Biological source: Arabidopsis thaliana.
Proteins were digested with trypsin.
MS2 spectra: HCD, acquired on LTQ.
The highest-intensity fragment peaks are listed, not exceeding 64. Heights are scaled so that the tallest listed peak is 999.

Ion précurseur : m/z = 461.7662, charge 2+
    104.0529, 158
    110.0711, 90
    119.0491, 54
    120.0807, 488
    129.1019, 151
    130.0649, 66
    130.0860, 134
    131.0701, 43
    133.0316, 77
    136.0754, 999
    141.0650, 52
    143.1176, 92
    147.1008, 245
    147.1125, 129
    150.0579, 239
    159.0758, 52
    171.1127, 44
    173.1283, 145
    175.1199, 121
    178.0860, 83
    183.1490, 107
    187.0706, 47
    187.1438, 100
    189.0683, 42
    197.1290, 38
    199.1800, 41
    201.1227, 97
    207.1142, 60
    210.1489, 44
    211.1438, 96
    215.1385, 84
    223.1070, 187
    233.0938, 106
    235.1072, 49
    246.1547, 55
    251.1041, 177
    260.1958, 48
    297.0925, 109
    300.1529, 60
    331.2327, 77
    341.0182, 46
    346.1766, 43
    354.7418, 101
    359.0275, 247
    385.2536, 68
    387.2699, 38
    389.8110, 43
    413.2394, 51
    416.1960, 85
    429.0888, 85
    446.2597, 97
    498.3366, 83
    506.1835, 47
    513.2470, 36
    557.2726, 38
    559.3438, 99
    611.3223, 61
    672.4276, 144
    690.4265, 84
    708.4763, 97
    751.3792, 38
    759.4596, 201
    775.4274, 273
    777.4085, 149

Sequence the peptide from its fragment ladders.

In neutral form, the 2+ precursor at m/z 461.7662 has a mass of 921.518 Da.

Stepping through the y ions from the C-terminus, beginning from water plus a proton (19.018):
y1 147.1125: +128.0947 = K
y2 260.1958: +113.0833 = L/I
y3 331.2327: +71.0369 = A
y4 446.2597: +115.0270 = D
y5 559.3438: +113.0841 = L/I
y6 672.4276: +113.0838 = L/I
y7 759.4596: +87.0320 = S
How far from the last y ion to MH+? 163.07 = Y

matched_peptide = YSLIDALK; calculated_mass = 921.517 Da. The ladders do not distinguish L from I.

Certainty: 0.99
Interpreted peaks: 129.10 y1-H2O, 130.09 y1-NH3, 136.08 immonium Y, 147.11 y1, 223.11 a2, 233.09 b2-H2O, 251.10 b2, 260.20 y2, 300.15 internal IDA, 331.23 y3, 346.18 b3-H2O, 413.24 internal LIDA, 446.26 y4, 559.34 y5, 672.43 y6, 759.46 y7